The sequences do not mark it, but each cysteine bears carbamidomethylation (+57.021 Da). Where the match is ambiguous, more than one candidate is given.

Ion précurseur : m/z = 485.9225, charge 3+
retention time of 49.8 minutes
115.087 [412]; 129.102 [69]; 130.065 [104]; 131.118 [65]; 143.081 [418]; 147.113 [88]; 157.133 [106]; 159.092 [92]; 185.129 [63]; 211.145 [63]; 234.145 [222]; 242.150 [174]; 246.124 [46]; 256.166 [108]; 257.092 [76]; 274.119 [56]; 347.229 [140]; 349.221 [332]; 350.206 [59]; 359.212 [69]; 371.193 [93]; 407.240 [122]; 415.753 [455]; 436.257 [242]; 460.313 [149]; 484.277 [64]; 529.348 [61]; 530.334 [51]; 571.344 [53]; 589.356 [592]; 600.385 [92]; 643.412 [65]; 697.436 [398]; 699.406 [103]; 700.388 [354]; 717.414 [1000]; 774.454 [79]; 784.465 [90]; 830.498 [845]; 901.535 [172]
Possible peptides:
#1 PPGEEREAEISLK picked at isotope +1 (0.80)
#2 something else (0.20)
Matched peaks: 147.113 y1, 347.229 y3, 460.313 y4, 589.356 y5, 129.102 y1-H2O, 571.344 y5-H2O
Another precursor seems to contribute: AALQELLSK/2 at m/z 486.79, with 143.081 b2, 234.145 y2, 256.166 b3, 717.414 y6, 830.498 y7, 901.535 y8

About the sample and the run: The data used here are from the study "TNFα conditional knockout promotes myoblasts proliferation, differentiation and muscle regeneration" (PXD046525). The material is from Mus musculus. The study asks how loss of TNFα in muscle affects myoblast differentiation and which proteins in the TNFα pathway change. Primary myoblasts from floxed control and TNFα conditional knockout mice were differentiated for 2 days, and their nuclear and cytoplasmic proteins were profiled separately. Recorded for this sample: material: primary myoblasts; genotype: floxed control (Tnf flox); time: 2 days differentiation; extract: cytoplasmic protein fraction. Protease for the digest: trypsin. Instrument used: Orbitrap Exploris 480. Fragmentation used: HCD.